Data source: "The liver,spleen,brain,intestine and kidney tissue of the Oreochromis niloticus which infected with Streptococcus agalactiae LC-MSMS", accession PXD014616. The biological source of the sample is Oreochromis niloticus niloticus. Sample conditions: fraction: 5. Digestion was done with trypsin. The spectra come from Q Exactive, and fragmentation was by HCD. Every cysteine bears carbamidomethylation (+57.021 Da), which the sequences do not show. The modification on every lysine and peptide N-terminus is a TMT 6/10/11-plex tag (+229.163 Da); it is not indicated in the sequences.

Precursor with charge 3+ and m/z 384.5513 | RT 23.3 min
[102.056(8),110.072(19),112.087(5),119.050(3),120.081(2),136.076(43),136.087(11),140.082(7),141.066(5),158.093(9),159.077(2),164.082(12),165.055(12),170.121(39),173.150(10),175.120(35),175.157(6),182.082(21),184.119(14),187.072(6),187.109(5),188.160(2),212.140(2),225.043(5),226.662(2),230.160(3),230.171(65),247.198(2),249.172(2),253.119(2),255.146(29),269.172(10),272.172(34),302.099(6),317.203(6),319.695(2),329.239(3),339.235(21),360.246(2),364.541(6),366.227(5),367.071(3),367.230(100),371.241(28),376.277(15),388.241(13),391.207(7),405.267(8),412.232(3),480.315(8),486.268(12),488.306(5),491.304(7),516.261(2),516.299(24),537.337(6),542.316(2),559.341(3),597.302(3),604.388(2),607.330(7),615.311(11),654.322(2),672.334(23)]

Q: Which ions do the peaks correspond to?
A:
ion	m/z
y1	175.120
y2	272.172
y3	371.241
y4	486.268
y5	615.311
y6	672.334
b1	367.230
b1++	184.119
b2	480.315
b3	537.337
b3++	269.172
b5++	391.207
y1-NH3	158.093
y2-NH3	255.146
y5-H2O	597.302
y6-H2O	654.322
a1	339.235
internal GE-CO	159.077
internal GE	187.072
internal GED	302.099
immonium E	102.056
immonium H	110.072
immonium R-NH3	112.087
intact tag	230.171

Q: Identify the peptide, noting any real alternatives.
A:
#1 HLGEDVPR (firm)

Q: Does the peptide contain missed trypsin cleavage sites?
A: No missed sites.

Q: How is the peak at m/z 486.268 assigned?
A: You are looking at y4 at m/z 486.268, which corresponds to the last 4 residues (DVPR), charge 1+.